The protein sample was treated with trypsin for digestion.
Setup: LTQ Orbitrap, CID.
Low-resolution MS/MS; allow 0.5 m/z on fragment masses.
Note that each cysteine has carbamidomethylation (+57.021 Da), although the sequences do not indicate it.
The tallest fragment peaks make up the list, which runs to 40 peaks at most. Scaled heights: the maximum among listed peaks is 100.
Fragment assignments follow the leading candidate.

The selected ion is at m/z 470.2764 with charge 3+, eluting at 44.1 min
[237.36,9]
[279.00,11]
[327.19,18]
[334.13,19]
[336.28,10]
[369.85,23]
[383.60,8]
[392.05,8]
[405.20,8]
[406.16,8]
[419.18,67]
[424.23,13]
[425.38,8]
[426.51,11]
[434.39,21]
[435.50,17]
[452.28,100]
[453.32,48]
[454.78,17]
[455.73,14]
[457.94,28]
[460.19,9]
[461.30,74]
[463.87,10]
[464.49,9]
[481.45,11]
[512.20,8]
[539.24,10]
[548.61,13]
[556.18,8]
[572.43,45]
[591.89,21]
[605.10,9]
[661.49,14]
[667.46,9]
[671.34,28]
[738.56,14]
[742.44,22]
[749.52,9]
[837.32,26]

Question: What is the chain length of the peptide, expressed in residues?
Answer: It has 15 residues.

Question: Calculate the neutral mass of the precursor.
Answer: 1407.807 Da, from (m/z − 1.00728) × 3.

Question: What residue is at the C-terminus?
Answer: Lysine, symbol K.

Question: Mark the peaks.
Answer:
- 237.36: y5^2
- 572.43: y6
- 671.34: y7
- 336.28: y7^2
- 742.44: y8
- 556.18: y12^2
- 591.89: y13^2
- 539.24: b6
- 667.46: b7
- 334.13: b7^2
- 738.56: b8
- 369.85: b8^2
- 837.32: b9
- 419.18: b9^2
- 464.49: precursor-H2O^3

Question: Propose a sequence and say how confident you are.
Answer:
1. ILAAAVQAVVPGGDK: firm, 99%

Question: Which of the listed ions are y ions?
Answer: y5, y6, y7, y8, y12 and y13.

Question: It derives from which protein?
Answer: Uncharacterized protein (Tb10.61.3130, Q388M0), residues 105 to 119.